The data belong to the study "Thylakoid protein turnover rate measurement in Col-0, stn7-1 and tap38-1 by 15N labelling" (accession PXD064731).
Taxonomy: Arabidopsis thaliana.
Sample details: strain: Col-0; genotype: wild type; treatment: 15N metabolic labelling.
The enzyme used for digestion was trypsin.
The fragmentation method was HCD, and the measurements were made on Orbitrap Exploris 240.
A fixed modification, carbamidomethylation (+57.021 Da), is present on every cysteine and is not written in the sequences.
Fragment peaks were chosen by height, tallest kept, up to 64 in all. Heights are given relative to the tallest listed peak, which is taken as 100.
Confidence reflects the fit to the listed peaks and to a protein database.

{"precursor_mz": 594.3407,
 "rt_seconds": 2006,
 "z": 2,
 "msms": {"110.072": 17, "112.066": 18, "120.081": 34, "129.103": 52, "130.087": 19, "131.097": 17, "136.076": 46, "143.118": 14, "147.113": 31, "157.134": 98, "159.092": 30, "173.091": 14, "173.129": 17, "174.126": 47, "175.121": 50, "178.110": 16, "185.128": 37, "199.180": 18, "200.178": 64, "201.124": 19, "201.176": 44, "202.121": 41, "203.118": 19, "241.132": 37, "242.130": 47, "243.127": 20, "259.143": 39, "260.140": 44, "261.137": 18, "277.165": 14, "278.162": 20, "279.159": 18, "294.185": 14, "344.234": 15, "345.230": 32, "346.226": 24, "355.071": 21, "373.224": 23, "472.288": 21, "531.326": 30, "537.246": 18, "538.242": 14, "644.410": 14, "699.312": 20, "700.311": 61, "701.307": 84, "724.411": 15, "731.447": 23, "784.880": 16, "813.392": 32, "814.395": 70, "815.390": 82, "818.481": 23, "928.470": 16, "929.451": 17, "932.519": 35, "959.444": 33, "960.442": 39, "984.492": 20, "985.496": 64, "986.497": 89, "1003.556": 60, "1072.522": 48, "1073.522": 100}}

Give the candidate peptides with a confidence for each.
1. AIANSSIGVSLR (0.99)

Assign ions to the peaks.
mz,ion
157.134,a2+
175.121,y1+
185.128,b2+
531.326,y5+
644.410,y6+
731.447,y7+
818.481,y8+
932.519,y9+
1003.556,y10+

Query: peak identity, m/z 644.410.
Ion: y6+. m/z: 644.410. Corresponds to the last 6 residues (IGVSLR), charge 1+.